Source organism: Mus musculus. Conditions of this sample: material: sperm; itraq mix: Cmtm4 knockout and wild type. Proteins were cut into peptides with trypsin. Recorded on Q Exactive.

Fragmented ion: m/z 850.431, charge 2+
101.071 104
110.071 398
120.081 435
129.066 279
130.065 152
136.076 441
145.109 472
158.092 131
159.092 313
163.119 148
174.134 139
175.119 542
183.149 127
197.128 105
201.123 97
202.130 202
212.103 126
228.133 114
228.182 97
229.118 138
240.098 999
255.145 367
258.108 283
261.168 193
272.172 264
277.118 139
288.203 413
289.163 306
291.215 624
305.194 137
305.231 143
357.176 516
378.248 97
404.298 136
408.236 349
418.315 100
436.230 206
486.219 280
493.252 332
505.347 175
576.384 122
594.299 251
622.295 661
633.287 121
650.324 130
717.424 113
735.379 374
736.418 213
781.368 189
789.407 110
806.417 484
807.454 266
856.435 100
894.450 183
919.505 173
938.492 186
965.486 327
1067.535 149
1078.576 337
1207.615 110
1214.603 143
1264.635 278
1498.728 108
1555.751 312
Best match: (+144.10)-GSFGELALMYNTPR (very high)
Chemical formula: C73[13C]3H118N19[15N]O22S
Explained intensity: 50%
Bond coverage: 11 of 13
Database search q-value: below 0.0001
Precursor neutral mass: 1698.847 Da
Order taken from the database: Y10-T12
Ions assigned:
| m/z | ion |
|---|---|
| 175.119 | y1 +R |
| 272.172 | y2 +P |
| 650.324 | y5 +YNT |
| 781.368 | y6 +M |
| 894.450 | y7 +L |
| 965.486 | y8 +A |
| 1078.576 | y9 +L |
| 1207.615 | y10 +E |
| 1264.635 | y11 +G |
| 1498.728 | y13 +SF |
| 202.130 | b1 +(+144.10)-G |
| 289.163 | b2 +S |
| 436.230 | b3 +F |
| 493.252 | b4 +G |
| 622.295 | b5 +E |
| 735.379 | b6 +L |
| 806.417 | b7 +A |
| 919.505 | b8 +L |
| 158.092 | y1-NH3 |
| 255.145 | y2-NH3 |
| 174.134 | a1 |
| 261.168 | a2 |
| 408.236 | a3 |
| 594.299 | a5 |
| 120.081 | immonium F |
| 136.076 | immonium Y |
| 145.109 | tag ion |